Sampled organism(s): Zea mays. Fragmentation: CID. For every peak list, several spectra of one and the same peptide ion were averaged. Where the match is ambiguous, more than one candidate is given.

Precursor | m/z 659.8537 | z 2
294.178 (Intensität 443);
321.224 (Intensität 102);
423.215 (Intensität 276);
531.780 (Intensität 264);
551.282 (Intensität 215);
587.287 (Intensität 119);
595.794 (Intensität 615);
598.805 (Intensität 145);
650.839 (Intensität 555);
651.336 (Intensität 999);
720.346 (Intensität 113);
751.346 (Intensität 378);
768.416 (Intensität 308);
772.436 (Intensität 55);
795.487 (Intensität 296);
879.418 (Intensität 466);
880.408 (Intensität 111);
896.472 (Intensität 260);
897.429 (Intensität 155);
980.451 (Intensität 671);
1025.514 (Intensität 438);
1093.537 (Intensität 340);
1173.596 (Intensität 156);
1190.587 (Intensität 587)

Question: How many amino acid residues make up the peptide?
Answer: 11 residues long.

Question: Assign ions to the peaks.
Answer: 294.178 (y2+), 423.215 (y3+), 551.282 (y4+), 751.346 (y6+), 879.418 (y7+), 980.451 (y8+), 1093.537 (y9+), 1190.587 (y10+), 595.794 (y10++), 768.416 (b7+), 896.472 (b8+), 1025.514 (b9+), 587.287 (y10-NH3++), 321.224 (b3-H2O+), 650.839 (p-H2O++), 651.336 (p-NH3++), 880.408 (y7+ isotope)

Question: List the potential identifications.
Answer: KPLTQAEQEFK (confidence 99%)

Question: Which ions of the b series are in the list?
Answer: b7, b8 and b9.

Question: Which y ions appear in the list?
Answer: y2, y3, y4, y6, y7, y8, y9 and y10.

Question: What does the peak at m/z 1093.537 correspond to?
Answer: m/z 1093.537 is due to y9+, that is, the last 9 residues (LTQAEQEFK), charge 1+.